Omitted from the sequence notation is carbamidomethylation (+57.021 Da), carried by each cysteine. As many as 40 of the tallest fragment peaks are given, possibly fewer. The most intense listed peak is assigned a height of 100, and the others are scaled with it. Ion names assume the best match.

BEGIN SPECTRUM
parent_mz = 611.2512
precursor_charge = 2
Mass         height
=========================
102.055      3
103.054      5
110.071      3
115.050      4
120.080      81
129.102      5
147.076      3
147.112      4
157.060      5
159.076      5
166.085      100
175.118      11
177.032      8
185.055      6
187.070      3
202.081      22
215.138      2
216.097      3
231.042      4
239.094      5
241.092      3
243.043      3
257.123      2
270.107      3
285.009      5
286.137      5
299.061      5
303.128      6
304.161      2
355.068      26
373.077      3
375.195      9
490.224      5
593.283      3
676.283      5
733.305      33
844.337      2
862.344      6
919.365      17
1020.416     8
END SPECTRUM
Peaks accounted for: y7+ 733.305 | b2+ 202.081 | y9+ 919.365 | y1+ 175.118 | y3+ 375.195 | y10+ 1020.416 | y8+ 862.344 | b2-NH3+ 185.055 | b3+ 303.128 | y6+ 676.283 | y4+ 490.224 | immonium E 102.055 | y8-H2O+ 844.337 | y2+ 304.161
Match: SNTGEGGEDAER
Confidence: 99%
PTMs: none; Formula: C45H72N16O24; Theoretical neutral mass: 1220.4905 Da; Cleavages seen: 9 of 11; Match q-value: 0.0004; Observed mass: 1220.488 Da; Residues whose order the peaks leave open: S1-N2, G7-E8

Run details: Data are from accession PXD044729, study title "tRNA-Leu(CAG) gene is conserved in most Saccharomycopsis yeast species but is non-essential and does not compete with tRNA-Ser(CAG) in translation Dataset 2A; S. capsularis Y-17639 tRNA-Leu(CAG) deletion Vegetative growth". Organism: Saccharomycopsis capsularis. Sample conditions: strain: NRRL Y-17639; genotype: tRNA-Leu(CAG) deletion; material: cells; medium: YPD agar; time: 3 days vegetative growth. The proteins were cleaved with trypsin. The experiment used Q Exactive as its mass spectrometer. Where isotope peaks gave a fragment's charge, it was converted to its singly charged m/z.